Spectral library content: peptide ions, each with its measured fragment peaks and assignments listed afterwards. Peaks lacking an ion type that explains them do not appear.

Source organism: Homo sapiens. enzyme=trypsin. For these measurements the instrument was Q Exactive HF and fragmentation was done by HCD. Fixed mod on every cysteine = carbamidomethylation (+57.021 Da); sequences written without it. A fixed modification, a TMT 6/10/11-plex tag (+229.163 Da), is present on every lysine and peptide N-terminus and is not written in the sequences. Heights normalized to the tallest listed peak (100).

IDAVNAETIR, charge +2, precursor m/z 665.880
1043.5568,6 b8; 1025.5464,6 b8-H2O; 988.5059,22 y9; 971.4764,4 y9-NH3; 942.5090,17 b7; 914.5157,4 a7; 873.4783,54 y8; 813.4672,20 b6;
802.4423,5 y7; 785.4735,4 a6; 742.4294,37 b5; 714.4355,4 a5; 703.3727,6 y6; 686.3464,6 y6-NH3; 628.3866,34 b4; 600.3922,7 a4;
589.3309,5 y5; 529.3184,36 b3; 518.2928,3 y4; 501.3230,5 a3; 458.2809,50 b2; 416.1768,3 internal-NAET; 389.2506,20 y3; 372.2240,5 y3-NH3;
356.1927,3 internal-AVNA; 343.2538,12 b1; 315.2591,20 a1; 315.1297,4 internal-NAE; 302.1346,3 internal-AET; 288.2029,9 y2; 286.1396,3 internal-DAV; 285.1556,8 internal-AVN;
284.1237,3 internal-AET-H2O; 271.1763,7 y2-NH3; 231.0975,2 internal-ET; 230.1702,100 whole tag; 215.1390,7 internal-TI; 214.1185,9 internal-VN; 213.0870,4 internal-ET-H2O; 201.0870,4 internal-AE;
187.1440,15 internal-TI-CO; 187.0714,3 internal-DA; 186.0873,7 internal-NA; 175.1190,71 y1; 171.1128,3 internal-AV; 158.0924,24 y1-NH3; 157.1084,3 y1-H2O; 143.1179,4 internal-AV-CO;
112.0872,8 R-NH3 immonium
Match probability: 0.99

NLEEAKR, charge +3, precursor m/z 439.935
974.5828,4 y6; 958.5577,4 y6-NH3 iso1; 957.5562,4 y6-NH3; 861.4988,5 y5; 844.4728,5 y5-NH3; 786.4181,12 b5; 758.4271,3 a5; 732.4570,4 y4;
715.4290,7 y4-NH3; 715.3823,35 b4; 697.3695,2 b4-H2O; 687.3876,12 a4; 603.4143,3 y3; 586.3860,16 y3-NH3; 586.3401,47 b3; 572.3439,4 b6++;
569.3122,3 b3-NH3; 558.3455,24 a3; 515.3497,15 y2-NH3; 487.7954,7 y6++; 457.2970,61 b2; 434.2592,4 parent-NH3+++; 431.2538,3 y5++; 429.3022,35 a2;
366.7320,22 y4++; 344.2130,76 b1; 316.2180,14 a1; 302.2106,29 y3++; 293.6977,3 y3-NH3++; 259.0924,3 internal-EE; 243.1340,4 internal-LE; 241.0818,6 internal-EE-H2O;
230.1702,100 whole tag; 215.1387,3 internal-LE-CO; 175.1190,84 y1; 158.0925,19 y1-NH3; 112.0872,14 R-NH3 immonium
Match probability: 0.99

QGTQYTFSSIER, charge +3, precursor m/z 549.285
1002.4886,6 y8; 890.4564,7 b6-H2O; 839.4254,18 y7; 821.4151,2 y7-H2O; 807.4185,6 b5; 779.4233,6 a5; 738.3780,29 y6; 720.3666,3 y6-H2O;
644.3566,53 b4; 626.3468,6 b4-H2O; 616.3618,18 a4; 591.3097,37 y5; 573.2990,3 y5-H2O; 516.2978,35 b3; 504.2777,19 y4; 498.2871,24 b3-H2O;
488.3028,12 a3; 417.2453,5 y3; 415.2498,19 b2; 400.2195,3 y3-NH3; 358.2278,14 b1; 330.2329,8 a1; 304.1614,6 y2; 287.1348,9 y2-NH3;
265.1183,4 internal-YT; 249.1233,3 internal-TF; 247.1076,9 internal-YT-H2O; 243.1340,4 internal-IE; 237.1233,3 internal-YT-CO; 235.1079,2 internal-FS; 230.1701,22 whole tag; 221.1283,11 internal-TF-CO;
217.0972,4 internal-FS-H2O; 215.1390,3 internal-IE-CO; 207.1128,3 internal-FS-CO; 201.1232,3 internal-SI; 183.1131,5 internal-SI-H2O; 175.1189,36 y1; 173.1284,7 internal-SI-CO; 158.0925,7 y1-NH3;
136.0757,100 Y immonium; 120.0810,50 F immonium; 112.0872,3 R-NH3 immonium
Match probability: 0.99

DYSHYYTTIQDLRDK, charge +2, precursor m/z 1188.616
1868.9685,3 y13; 1781.9331,3 y12; 1644.8813,9 y11; 1616.7400,6 b11; 1481.8154,16 y10; 1373.6637,3 b9; 1318.7534,6 y9; 1217.7047,5 y8;
1179.6073,2 parent-H2O++; 1141.5146,4 b7-H2O; 1116.6562,4 y7; 1058.4762,9 b6; 1030.4821,3 a6; 986.5530,2 y6-NH3; 895.4144,20 b5; 875.5110,4 y5;
867.4197,18 a5; 858.4885,3 y5-NH3; 822.9445,3 y11++; 760.4878,100 y4; 743.4609,22 y4-NH3; 732.3513,44 b4; 714.3416,10 b4-H2O; 704.3560,41 a4;
647.4031,5 y3; 630.3771,3 y3-NH3; 595.2929,51 b3; 577.2829,10 b3-H2O; 567.2977,19 a3; 508.2606,33 b2; 491.3024,13 y2; 480.2653,22 a2;
473.2909,2 y2-H2O; 388.1614,9 internal-YSH; 385.2191,6 internal-DLR; 376.2757,43 y1; 370.1513,2 internal-YSH-H2O; 359.2488,2 y1-NH3; 345.1971,72 b1; 301.1294,4 internal-HY;
273.1346,4 internal-HY-CO; 270.1923,4 internal-LR; 230.1703,59 whole tag; 225.0981,5 internal-SH; 136.0757,4 Y immonium; 110.0716,13 H immonium
Match probability: 0.99

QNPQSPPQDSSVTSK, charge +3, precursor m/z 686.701
1177.6266,6 y9; 1080.5796,4 y8; 952.5143,17 y7; 837.4894,13 y6; 784.4147,40 b5; 766.4043,13 b5-H2O; 756.4196,17 a5; 750.4540,10 y5;
697.3829,32 b4; 669.3876,17 a4; 663.4246,13 y4; 637.8439,6 y10++; 569.3248,6 b3; 564.3555,52 y3; 525.2300,4 internal-PPQDS; 472.2715,62 b2;
463.3073,30 y2; 445.2975,4 y2-H2O; 444.2769,6 a2; 438.1981,21 internal-PPQD; 376.2755,36 y1; 358.2283,22 b1; 341.1453,15 internal-PQD; 330.2337,5 a1;
323.1711,11 internal-PPQ; 230.1701,100 whole tag
Match probability: 0.99